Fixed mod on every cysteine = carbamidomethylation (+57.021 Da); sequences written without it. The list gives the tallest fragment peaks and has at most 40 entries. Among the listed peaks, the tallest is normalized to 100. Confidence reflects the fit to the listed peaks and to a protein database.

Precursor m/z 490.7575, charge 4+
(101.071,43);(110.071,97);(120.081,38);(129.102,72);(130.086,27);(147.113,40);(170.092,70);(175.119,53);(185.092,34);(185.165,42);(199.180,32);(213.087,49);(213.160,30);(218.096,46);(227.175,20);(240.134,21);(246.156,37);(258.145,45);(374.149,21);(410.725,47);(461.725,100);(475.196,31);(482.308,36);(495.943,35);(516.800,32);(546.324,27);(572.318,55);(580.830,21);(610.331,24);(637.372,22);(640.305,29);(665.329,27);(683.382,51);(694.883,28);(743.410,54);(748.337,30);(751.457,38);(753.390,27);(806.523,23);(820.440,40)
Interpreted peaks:
147.11	y1
546.32	y5
683.38	y6
820.44	y7
410.73	y7++
516.80	y9++
580.83	y10++
637.37	y11++
694.88	y12++
743.41	y13++
495.94	y13+++
572.32	y15+++
374.15	b3
475.20	b4
129.10	y1-H2O
130.09	y1-NH3
258.15	y2-NH3
218.10	a2
185.09	int. PD-CO
185.17	int. LV-CO
213.09	int. PD
213.16	int. LV
101.07	imm Q
110.07	imm H
Possible peptides:
1) NMQTPDIQLVHHSAIQK, probability 99%
Modified residues: none | Chemical formula: C84H138N26O26S | Mass error: +0.6 ppm | Bonds covered: 11 of 16

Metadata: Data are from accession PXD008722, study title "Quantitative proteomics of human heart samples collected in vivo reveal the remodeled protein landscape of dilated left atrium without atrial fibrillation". Organism(s): Homo sapiens. Recorded for this sample: material: right atrium biopsy; clinical group: mitral valve regurgitation; fraction: 7. For digestion, trypsin was used. Acquired on Q Exactive with HCD.